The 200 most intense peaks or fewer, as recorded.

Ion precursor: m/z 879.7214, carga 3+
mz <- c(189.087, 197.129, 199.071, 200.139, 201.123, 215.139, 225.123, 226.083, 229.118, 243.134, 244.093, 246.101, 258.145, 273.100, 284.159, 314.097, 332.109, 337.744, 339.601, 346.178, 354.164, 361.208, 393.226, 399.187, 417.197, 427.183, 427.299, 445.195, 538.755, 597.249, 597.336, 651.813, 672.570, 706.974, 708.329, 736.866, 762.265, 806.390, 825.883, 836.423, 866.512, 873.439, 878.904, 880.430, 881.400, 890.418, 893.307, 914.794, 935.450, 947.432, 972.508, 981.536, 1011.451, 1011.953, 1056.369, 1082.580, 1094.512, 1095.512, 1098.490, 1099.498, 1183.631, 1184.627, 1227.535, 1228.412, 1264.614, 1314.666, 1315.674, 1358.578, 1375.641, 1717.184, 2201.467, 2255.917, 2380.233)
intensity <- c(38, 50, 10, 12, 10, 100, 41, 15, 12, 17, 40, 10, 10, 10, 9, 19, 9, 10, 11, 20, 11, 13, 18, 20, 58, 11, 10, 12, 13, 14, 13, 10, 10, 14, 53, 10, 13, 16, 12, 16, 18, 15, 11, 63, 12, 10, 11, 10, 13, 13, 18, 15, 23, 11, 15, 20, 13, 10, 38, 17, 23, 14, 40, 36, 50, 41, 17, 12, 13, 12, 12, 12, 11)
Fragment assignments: 393.23 y3 +FAR, 708.33 y6 +GEE, 836.42 y7 +K, 1094.51 y9 +EE, 1264.61 y11 +GL, 825.88 y14^2 +EEQ, 1011.45 y17^2 +ENQ, 243.13 b2 +EL, 538.76 y9-18^2, 1375.64 y12-17, 881.40 y15-17^2, 225.12 b2-18, 354.16 b3-18, 597.25 b5-18, 215.14 a2, 1011.95 y17^2 M+1, 1095.51 y9 M+1
Proposed peptide: ELENEENQEEQGLEEKGEEFAR as its M+1 isotope
Assignment confidence: 0.50
Also possible: ELENEENQ(+0.98)EEQGLEEKGEEFAR, probability 0.25; ELENEEN(+0.98)QEEQGLEEKGEEFAR, probability 0.15; none of these, probability 0.10
Protein: Protein NOXP20 (FAM114A1, Q8IWE2)
Position in protein: 346-367
Neutral mass: 2636.142 Da (M+1 peak)

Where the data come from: The biological source of the sample is Homo sapiens. The sample: strain: primary adipose-derived stem cells; medium: StemPro E8 serum- and albumin-free medium; time: 24 h preconditioning; method: nanoUPLC C18 reversed phase, Q Exactive Plus, positive mode, label-free. The protein sample was treated with trypsin for digestion. The fragments were produced by HCD.